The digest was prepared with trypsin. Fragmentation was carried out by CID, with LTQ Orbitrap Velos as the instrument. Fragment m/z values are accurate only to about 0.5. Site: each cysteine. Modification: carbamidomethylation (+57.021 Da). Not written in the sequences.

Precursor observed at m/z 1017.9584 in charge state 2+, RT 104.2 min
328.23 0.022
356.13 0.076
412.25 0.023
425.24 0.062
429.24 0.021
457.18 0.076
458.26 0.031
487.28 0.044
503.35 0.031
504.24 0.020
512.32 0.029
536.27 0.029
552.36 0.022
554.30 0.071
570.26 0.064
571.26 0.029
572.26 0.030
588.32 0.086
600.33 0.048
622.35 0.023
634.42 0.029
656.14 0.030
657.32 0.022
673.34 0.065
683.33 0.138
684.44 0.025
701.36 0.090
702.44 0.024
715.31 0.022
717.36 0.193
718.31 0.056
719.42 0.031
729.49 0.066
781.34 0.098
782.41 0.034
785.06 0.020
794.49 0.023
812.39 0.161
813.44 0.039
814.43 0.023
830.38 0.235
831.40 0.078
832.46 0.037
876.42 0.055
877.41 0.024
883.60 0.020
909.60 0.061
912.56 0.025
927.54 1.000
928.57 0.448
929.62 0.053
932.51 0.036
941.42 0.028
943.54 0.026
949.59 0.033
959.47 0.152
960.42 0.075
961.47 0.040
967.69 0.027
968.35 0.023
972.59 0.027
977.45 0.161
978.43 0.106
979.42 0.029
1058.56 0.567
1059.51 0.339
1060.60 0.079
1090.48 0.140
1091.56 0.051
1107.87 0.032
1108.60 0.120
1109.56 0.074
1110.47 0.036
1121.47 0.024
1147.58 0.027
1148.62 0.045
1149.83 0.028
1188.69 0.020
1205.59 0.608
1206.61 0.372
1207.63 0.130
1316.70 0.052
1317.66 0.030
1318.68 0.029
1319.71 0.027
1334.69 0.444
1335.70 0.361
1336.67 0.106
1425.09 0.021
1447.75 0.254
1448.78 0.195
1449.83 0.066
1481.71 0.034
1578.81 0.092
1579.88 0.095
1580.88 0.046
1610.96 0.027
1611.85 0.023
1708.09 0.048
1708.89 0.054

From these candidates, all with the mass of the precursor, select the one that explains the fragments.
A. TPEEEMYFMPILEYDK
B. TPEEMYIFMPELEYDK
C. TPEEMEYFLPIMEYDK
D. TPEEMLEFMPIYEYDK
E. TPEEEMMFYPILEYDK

Chosen: D (TPEEMLEFMPIYEYDK). Matching b and y ions: 13 for A, 12 for B, 13 for C, 21 for D and 13 for E.

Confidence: near certain
Peaks accounted for: 425.24 -> y3, 554.30 -> y4, 717.36 -> y5, 927.54 -> y7, 1058.56 -> y8, 1205.59 -> y9, 1334.69 -> y10, 1447.75 -> y11, 1578.81 -> y12, 328.23 -> b3, 457.18 -> b4, 588.32 -> b5, 701.36 -> b6, 977.45 -> b8, 1108.60 -> b9, 1318.68 -> b11, 1481.71 -> b12, 536.27 -> y4-H2O, 1316.70 -> y10-H2O, 570.26 -> b5-H2O, 683.33 -> b6-H2O, 812.39 -> b7-H2O, 959.47 -> b8-H2O, 1090.48 -> b9-H2O, 429.24 -> a4, 673.34 -> a6, 830.38 -> b7 or y6, 458.26 -> b4+i, 571.26 -> b5-H2O+i, 684.44 -> b6-H2O+i, 702.44 -> b6+i, 718.31 -> y5+i, 928.57 -> y7+i, 960.42 -> b8-H2O+i, 978.43 -> b8+i, 1059.51 -> y8+i, 1091.56 -> b9-H2O+i, 1109.56 -> b9+i, 1206.61 -> y9+i, 1319.71 -> b11+i, 1335.70 -> y10+i, 1448.78 -> y11+i, 1579.88 -> y12+i